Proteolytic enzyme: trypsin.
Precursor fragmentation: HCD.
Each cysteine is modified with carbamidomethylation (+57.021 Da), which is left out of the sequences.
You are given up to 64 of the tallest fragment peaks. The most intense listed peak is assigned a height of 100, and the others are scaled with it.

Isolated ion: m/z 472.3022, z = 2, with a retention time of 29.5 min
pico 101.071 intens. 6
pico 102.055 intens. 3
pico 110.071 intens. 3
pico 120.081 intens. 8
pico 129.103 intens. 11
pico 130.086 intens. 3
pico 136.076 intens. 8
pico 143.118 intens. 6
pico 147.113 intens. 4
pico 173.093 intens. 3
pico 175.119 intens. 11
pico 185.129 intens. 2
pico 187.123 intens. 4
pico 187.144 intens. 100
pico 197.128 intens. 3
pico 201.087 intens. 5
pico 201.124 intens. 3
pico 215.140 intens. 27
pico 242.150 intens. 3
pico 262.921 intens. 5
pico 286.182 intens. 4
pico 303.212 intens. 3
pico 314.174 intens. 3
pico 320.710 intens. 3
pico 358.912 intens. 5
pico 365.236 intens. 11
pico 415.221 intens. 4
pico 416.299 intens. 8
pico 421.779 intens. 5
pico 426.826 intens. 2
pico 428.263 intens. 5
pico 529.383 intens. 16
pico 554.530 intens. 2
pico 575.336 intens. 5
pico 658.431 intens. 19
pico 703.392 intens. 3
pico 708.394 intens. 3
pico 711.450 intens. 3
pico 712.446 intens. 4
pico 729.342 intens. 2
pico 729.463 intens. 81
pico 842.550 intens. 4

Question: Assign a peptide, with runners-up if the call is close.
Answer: TLAEIIKR, probability 0.99

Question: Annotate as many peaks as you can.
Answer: a2 = 187.144, y6 = 729.463, b2 = 215.140, y5 = 658.431, y4 = 529.383, y1 = 175.119, y6(2+) = 365.236, y3 = 416.299, y7(2+) = 421.779, int AE = 201.087, b4 = 415.221, y6-NH3 = 712.446, y7 = 842.550, E immonium = 102.055, y6-H2O = 711.450, y2 = 303.212, b2-H2O = 197.128, y5-H2O(2+) = 320.710, int LAE = 314.174, int AE-CO = 173.093, int LA = 185.129

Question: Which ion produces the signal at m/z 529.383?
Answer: The peak at m/z 529.383 is assigned to y4, which represents the last 4 residues (IIKR), charge 1+.

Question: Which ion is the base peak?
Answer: The peak at m/z 187.144 is assigned to a2, which represents the first 2 residues (TL), charge 1+, minus CO.

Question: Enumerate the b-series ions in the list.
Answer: b2 and b4.